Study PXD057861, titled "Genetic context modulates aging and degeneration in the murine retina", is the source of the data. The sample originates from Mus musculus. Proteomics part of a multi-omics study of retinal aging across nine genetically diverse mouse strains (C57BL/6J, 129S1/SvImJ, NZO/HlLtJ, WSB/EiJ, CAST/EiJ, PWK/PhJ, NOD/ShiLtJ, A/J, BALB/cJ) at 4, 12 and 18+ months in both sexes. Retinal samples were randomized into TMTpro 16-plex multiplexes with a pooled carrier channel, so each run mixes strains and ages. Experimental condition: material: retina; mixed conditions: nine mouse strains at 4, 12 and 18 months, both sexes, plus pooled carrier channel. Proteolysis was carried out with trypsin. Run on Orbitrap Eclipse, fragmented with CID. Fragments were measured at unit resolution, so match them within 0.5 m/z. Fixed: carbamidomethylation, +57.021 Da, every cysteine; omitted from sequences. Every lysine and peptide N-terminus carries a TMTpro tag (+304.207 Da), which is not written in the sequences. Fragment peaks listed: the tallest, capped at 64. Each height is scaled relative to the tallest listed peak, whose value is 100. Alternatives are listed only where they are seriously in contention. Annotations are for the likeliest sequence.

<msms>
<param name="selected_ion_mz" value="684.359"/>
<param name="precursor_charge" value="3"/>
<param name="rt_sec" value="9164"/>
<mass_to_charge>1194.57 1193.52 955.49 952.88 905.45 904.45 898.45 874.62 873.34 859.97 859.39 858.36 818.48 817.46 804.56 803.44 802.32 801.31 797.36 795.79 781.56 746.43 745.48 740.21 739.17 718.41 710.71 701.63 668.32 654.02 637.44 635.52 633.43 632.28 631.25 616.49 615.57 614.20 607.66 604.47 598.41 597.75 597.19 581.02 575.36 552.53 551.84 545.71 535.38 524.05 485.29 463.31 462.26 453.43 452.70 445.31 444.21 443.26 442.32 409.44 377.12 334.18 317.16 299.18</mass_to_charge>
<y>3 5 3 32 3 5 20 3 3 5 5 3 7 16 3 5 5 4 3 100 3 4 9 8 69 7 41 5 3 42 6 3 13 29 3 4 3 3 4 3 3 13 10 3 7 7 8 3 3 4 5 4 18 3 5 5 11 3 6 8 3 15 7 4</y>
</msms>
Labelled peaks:
- 334.18: y2
- 462.26: y3
- 575.36: y4
- 632.28: y5
- 745.48: y6
- 604.47: b2
- 718.41: b3
- 817.46: b4
- 409.44: b4^2+
- 597.75: b7^2+
- 654.02: b8^2+
- 710.71: b9^2+
- 739.17: b10^2+
- 795.79: b11^2+
- 952.88: b13^2+
- 444.21: y3-H2O
- 463.31: y3 isotope
- 633.43: y5 isotope
- 746.43: y6 isotope
- 818.48: b4 isotope
Peptide call: LWNVSCELLGIQWE
Match probability: 99%
PTMs: only the fixed ones; Elemental formula: C88[13C]7H144N20[15N]2O26S; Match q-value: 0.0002; Species: Mus musculus; Neutral mass: 2050.055 Da; Residues the ladder does not order: L1-W2, S5-E7